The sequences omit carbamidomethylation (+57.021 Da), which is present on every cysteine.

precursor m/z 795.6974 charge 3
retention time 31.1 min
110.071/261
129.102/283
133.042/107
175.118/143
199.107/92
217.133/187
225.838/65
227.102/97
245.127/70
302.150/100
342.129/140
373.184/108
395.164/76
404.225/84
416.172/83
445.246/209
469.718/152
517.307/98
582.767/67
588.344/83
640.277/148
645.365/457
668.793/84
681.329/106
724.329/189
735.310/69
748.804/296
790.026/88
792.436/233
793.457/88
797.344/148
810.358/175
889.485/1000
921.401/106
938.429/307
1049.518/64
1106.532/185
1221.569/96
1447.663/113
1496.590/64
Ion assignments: 175.12 (y1 +R) | 404.23 (y3 +TQ) | 517.31 (y4 +L) | 588.34 (y5 +A) | 645.37 (y6 +G) | 792.44 (y7 +F) | 889.49 (y8 +P) | 445.25 (y8^2) | 1049.52 (y9 +C) | 1106.53 (y10 +G) | 1221.57 (y11 +D) | 1447.66 (y13 +PE) | 724.33 (y13^2) | 921.40 (y16^2 +HEQ) | 681.33 (b6) | 810.36 (b7 +E) | 938.43 (b8 +Q) | 469.72 (b8^2) | 582.77 (b10^2 +PE) | 640.28 (b11^2 +D) | 668.79 (b12^2 +G) | 1496.59 (b13 +C) | 748.80 (b13^2) | 797.34 (b14^2 +P) | 199.11 (b2-NH3) | 790.03 (p-NH3^3) | 217.13 (int. PF-CO) | 227.10 (int. PE) | 245.13 (int. PF) | 302.15 (int. PFG) | 342.13 (int. PED) | 373.18 (int. PFGA) | 395.16 (int. QHE) | 110.07 (immonium H) | 133.04 (immonium C(cam))
Candidate: KSEAQHEQPEDGCPFGALTQR (0.99)
Modifications: only the fixed ones
Precursor mass error: -4.7 ppm
Cleavages seen: 14 of 20
Protein: Transcriptional adapter 3 (TADA3, O75528)
Protein positions: 243-263
Organism: Homo sapiens

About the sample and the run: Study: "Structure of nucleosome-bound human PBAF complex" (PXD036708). The sample was taken from Homo sapiens. Experimental condition: strain: Expi293F; material: purified recombinant PBAF complex bound to acetylated nucleosome; treatment: DSS cross-linking with ADP-BeF3. Digestion of the proteins employed trypsin. Instrument used: Q Exactive. Fragmentation used: HCD.